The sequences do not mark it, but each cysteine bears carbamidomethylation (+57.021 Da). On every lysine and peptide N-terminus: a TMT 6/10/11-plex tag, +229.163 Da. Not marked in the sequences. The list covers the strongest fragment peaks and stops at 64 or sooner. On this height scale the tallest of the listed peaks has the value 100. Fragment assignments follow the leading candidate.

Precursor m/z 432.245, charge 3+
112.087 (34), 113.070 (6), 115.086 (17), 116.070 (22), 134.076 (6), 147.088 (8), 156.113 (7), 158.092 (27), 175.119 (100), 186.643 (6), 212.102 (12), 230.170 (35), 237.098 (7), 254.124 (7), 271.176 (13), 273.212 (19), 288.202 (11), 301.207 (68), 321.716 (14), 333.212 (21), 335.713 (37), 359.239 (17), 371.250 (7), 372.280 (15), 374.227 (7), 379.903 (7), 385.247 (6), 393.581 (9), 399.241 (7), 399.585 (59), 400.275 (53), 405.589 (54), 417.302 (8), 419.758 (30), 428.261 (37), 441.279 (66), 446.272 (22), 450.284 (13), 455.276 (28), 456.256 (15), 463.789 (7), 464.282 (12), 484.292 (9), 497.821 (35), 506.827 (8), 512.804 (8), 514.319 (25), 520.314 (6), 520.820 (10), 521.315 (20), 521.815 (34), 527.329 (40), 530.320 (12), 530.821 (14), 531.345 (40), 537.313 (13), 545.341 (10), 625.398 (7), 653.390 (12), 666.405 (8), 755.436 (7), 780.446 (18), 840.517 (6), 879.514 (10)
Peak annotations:
175.119  y1+ +R
288.202  y2+ +I
359.239  y3+ +A
301.207  b1+ +A
400.275  b2+ +V
514.319  b3+ +N
335.713  b4++ +R
385.247  b5++ +V
158.092  y1-NH3+
271.176  y2-NH3+
428.261  y4-H3PO4+
527.329  y5-H3PO4+
399.241  y7-H3PO4++
653.390  b4-NH3+
419.758  b6-H3PO4++
455.276  b7-H3PO4++
273.212  a1+
372.280  a2+
399.585  precursor-H3PO4+++
112.087  imm. R-NH3
230.170  cleaved tag
Putative IDs:
- AVNRVS(+79.97)AIR [99%]
Modified residues: phosphorylation on S6
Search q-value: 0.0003
Protein: Leucine-rich repeat-containing protein 1 (LRRC1, Q9BTT6)
Taxon: Homo sapiens
Precursor neutral mass: 1293.713 Da
Order not fixed by the main ion series: none

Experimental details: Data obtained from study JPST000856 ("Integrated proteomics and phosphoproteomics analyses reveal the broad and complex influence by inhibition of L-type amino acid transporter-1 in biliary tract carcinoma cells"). The sample was obtained from Homo sapiens. Sample conditions: strain: HuCCT1; material: biliary tract cancer cells; extract: IMAC phosphopeptide enrichment. Protein cleavage by trypsin. The experiment used Q Exactive as its mass spectrometer.